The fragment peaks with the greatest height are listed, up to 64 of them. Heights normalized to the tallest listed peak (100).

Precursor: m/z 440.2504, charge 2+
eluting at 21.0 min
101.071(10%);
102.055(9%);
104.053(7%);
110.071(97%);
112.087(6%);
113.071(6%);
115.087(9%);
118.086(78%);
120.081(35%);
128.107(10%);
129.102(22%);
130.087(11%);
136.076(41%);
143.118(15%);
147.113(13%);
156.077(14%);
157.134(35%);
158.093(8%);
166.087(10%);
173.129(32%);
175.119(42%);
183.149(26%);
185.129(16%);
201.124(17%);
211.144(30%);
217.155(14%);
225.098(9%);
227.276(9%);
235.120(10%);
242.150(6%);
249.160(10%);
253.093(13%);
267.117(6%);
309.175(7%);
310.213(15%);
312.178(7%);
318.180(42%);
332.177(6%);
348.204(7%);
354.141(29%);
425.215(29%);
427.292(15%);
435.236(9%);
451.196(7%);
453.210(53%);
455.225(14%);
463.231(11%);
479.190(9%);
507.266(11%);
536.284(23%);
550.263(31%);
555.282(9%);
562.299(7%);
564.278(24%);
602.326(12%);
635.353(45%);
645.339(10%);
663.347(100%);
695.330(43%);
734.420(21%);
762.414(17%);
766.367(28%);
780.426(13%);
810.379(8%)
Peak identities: 663.35: b6, 110.07: imm(H), 118.09: y1, 453.21: b4, 635.35: a6, 173.13: a2, 550.26: b5, 425.22: a4, 354.14: int. TDH, 734.42: a7, 762.41: b7, 201.12: b2, 310.21: int. PLV, 427.29: y4, 217.16: y2, 780.43: y7, 463.23: int. DHPL, 645.34: b6-H2O, 348.20: int. HPL, 451.20: int. TDHP, 332.18: b6^2
Putative IDs:
* VTDHPLVV: 99%
PTMs: none | Calculated monoisotopic mass: 878.4862 Da | Explained intensity: 48% | Cleavages seen: 6 of 7 | Precursor neutral mass: 878.486 Da | Order not fixed by the main ion series: D3-H4

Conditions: Protein cleavage by trypsin. Precursors were fragmented using HCD.